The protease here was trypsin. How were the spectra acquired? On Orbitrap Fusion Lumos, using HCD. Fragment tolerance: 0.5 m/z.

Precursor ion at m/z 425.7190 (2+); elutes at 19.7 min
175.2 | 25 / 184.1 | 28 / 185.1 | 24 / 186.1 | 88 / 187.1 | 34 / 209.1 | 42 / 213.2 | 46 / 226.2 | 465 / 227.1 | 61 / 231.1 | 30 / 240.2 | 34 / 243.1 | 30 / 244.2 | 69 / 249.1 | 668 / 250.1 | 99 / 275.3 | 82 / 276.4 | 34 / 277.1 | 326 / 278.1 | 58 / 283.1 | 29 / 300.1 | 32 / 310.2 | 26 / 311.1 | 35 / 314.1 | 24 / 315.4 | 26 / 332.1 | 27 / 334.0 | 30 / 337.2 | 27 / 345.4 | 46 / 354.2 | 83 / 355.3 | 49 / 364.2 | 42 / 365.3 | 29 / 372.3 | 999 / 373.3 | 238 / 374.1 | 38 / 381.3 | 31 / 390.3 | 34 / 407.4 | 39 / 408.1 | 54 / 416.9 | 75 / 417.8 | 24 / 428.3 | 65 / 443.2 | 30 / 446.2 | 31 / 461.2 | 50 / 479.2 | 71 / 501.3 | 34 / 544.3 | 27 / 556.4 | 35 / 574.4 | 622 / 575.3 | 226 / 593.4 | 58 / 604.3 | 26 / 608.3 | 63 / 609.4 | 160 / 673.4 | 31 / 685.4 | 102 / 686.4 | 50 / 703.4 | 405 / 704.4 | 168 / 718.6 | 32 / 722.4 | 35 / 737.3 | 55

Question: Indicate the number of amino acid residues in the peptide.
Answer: It has 7 residues.

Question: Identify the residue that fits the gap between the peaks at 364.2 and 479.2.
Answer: The residue mass of aspartate (D) is 115.0, which matches the gap of 115.0.

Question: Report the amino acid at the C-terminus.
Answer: Lysine, K.

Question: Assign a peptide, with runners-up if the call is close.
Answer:
1. FESDPKK 0.99

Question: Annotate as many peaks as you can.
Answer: 249.1 = a2, 275.3 = y2, 277.1 = b2, 354.2 = y3-H2O, 364.2 = b3, 372.3 = y3, 373.3 = y3 13C, 461.2 = b4-H2O, 479.2 = b4, 556.4 = y5-H2O, 574.4 = y5, 575.3 = y5 13C, 685.4 = y6-H2O, 703.4 = y6